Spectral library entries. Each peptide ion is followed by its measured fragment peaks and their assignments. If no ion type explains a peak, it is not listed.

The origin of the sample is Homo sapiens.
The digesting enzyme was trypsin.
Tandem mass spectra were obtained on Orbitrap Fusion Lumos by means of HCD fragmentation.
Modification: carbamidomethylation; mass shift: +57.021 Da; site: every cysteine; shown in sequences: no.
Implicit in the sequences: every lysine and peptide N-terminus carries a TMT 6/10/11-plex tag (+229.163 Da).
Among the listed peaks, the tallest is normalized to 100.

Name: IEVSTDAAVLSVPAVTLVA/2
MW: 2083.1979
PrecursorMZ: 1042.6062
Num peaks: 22
141.102 8 PA-CO internal
169.096 15 PA internal
215.139 4 TL internal
230.170 8 cleaved tag
268.165 15 VPA internal
314.207 3 VTL internal
343.254 4 b1+
369.214 9 PAVT internal
371.226 5 AVLS internal
472.297 8 b2+
482.297 10 PAVTL internal
571.365 11 b3+
581.366 3 PAVTLV internal
759.436 4 b5+
874.472 32 b6+
945.508 25 b7+
1016.548 100 b8+
1115.613 46 b9+
1228.696 19 b10+
1297.720 29 b11-H2O+
1315.727 8 b11+
1396.785 18 b12-H2O+
ID confidence: almost certain